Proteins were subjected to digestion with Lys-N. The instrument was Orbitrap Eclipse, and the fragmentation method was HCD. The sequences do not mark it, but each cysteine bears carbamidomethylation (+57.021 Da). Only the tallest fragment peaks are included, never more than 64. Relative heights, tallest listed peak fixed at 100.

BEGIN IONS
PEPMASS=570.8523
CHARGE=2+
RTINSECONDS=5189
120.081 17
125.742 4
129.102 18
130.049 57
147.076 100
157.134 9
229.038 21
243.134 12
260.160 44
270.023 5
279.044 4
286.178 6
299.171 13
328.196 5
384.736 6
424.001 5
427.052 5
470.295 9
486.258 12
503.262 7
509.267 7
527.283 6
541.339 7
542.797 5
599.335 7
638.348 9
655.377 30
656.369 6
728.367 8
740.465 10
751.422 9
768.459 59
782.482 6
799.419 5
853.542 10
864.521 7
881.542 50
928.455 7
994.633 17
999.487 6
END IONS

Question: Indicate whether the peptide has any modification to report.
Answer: Negative.

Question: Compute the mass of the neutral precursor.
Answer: Result 1139.690 Da; calc: (m/z − 1.00728) × 2.

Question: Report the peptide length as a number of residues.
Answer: Length: 10 residues.

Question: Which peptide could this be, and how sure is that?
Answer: {"KLEVANLLLQ": "99%"}

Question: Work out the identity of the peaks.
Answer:
  130.049 y1-17
  147.076 y1
  243.134 y2-17
  260.160 y2
  299.171 ANL internal
  328.196 b6^2+
  384.736 b7^2+
  470.295 b4
  541.339 b5
  638.348 b6-17
  655.377 b6
  740.465 a7
  751.422 b7-17
  768.459 b7
  864.521 b8-17
  881.542 b8
  994.633 b9

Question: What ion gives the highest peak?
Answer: Identity of m/z 147.076: y1 - the last residue (Q), charge 1+.

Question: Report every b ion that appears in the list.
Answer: b4, b5, b6, b7, b8 and b9.